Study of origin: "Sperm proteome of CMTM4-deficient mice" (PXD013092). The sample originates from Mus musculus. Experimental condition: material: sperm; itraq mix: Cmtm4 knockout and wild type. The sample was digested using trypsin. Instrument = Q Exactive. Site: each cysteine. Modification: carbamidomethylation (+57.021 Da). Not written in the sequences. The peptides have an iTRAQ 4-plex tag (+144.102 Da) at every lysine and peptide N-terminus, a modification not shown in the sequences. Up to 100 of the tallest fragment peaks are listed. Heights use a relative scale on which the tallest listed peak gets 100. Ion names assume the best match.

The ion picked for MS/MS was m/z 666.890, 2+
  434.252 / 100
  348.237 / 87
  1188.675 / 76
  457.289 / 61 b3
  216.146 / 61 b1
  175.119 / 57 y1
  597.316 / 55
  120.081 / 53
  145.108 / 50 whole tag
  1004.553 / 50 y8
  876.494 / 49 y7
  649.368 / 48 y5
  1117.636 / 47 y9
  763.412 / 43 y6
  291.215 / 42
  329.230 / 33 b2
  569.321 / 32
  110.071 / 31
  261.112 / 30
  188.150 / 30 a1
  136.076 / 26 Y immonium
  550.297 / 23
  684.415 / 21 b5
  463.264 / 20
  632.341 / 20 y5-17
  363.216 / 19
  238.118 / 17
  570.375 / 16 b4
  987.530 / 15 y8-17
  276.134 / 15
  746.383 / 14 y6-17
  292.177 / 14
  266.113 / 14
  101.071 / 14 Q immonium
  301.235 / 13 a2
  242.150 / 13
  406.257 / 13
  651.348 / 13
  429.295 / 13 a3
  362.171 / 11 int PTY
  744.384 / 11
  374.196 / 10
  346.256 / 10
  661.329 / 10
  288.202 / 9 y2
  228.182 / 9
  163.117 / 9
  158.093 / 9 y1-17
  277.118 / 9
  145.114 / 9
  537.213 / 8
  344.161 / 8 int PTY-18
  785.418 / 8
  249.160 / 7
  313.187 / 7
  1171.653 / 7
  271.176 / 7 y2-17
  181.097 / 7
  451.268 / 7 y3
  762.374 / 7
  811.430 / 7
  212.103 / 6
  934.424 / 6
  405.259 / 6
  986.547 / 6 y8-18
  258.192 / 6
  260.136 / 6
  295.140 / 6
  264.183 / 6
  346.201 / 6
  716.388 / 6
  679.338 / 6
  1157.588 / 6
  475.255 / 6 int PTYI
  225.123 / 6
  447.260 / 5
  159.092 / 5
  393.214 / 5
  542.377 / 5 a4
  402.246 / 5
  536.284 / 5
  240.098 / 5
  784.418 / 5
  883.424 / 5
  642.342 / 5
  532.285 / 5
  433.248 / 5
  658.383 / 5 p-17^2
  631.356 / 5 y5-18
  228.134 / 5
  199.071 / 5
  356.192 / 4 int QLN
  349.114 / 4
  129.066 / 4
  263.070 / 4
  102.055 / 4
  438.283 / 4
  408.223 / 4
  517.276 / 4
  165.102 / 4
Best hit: AIQLNPTYIR
ID confidence: firm, 99%
Calculated mass: 1331.7683 Da; Protein: Tetratricopeptide repeat protein 1 (Ttc1, Q91Z38); Position in protein: 181-190; Residues whose order the peaks leave open: P6-T7